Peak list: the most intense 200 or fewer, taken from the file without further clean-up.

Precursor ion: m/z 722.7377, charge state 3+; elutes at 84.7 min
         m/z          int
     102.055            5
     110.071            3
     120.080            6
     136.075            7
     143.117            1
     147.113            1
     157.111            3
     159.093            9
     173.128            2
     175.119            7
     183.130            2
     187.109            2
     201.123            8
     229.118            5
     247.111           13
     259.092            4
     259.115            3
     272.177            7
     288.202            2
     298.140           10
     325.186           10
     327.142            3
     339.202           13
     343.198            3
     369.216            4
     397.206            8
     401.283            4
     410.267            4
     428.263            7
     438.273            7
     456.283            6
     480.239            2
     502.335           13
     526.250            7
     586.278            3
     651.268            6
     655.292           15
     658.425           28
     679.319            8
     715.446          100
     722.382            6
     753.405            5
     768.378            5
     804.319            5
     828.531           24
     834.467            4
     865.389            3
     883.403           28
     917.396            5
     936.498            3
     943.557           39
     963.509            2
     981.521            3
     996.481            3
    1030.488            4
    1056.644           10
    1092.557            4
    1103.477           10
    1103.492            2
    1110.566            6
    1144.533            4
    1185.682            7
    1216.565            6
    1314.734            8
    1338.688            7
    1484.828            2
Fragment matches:
ion	m/z
y7	715.45
y9	943.56
y6	658.43
y8	828.53
int PEAVEE	655.29
y4	502.34
b4-H2O	325.19
int PEA	298.14
y10	1056.64
int SI	201.12
y12	1314.73
int PEAV	397.21
y11	1185.68
b13	1338.69
b5-H2O	438.27
int PEAVE	526.25
y1	175.12
b11	1110.57
b5	456.28
int VE	229.12
imm(E)	102.06
b8	753.41
int EE	259.09
b9-H2O	834.47
b11-H2O	1092.56
y3	401.28
b10	981.52
b4	343.20
int VS	187.11
y2	288.20
y14	1484.83
int SI-CO	173.13
b10-H2O	963.51
Ranking:
- VGVSIPEAVEEIDIGGVTLLR, probability 99%
Mods: none | Molecular formula: C96H164N24O32 | Calculated mass: 2165.1943 Da | Share of listed intensity explained: 66% | Bond coverage: 15 of 20 | Observed mass: 2165.191 Da | Stretches of unproven order: V1-S4, P6-E7, G16-V17

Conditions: enzyme=trypsin.